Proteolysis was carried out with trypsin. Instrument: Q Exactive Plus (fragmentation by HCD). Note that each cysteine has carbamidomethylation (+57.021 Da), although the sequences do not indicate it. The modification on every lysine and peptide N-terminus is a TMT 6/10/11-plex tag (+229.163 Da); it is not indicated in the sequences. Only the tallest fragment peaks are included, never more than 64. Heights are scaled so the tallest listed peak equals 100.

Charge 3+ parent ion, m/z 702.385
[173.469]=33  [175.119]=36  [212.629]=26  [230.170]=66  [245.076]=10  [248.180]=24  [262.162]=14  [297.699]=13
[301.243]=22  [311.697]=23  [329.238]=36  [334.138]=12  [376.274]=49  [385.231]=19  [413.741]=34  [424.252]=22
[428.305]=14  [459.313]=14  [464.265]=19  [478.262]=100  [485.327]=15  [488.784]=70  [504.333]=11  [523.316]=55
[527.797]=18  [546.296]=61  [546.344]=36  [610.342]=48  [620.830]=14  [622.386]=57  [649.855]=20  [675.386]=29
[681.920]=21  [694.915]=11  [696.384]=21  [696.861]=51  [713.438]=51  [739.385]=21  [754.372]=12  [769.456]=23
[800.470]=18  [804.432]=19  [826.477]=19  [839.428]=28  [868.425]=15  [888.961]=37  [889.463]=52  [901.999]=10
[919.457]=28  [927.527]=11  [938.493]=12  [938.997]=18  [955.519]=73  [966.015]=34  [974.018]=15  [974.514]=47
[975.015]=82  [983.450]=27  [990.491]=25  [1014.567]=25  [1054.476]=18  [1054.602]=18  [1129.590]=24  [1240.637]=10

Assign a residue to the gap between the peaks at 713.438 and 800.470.
The residue matching the gap of 87.032 is serine (S), residue mass 87.032.

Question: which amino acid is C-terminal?
R, that is, arginine.

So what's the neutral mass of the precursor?
2104.133 Da [(m/z − 1.00728) × 3].

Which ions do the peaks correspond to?
175.119: y1
488.784: y6++
546.296: y7++
696.861: y10++
754.372: y11++
839.428: y13++
888.961: y14++
329.238: b1
428.305: b2
485.327: b3
713.438: b5
800.470: b6
1014.567: b8
1129.590: b9
966.015: b14++
301.243: a1
696.384: prec-H2O+++
230.170: whole tag
889.463: y14++ M+1

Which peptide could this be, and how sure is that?
1) VVGIDSVDDESKVER (prob. 0.99)

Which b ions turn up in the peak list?
b1, b2, b3, b5, b6, b8, b9 and b14.

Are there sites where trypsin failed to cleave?
Yes: after K12 (1 in all).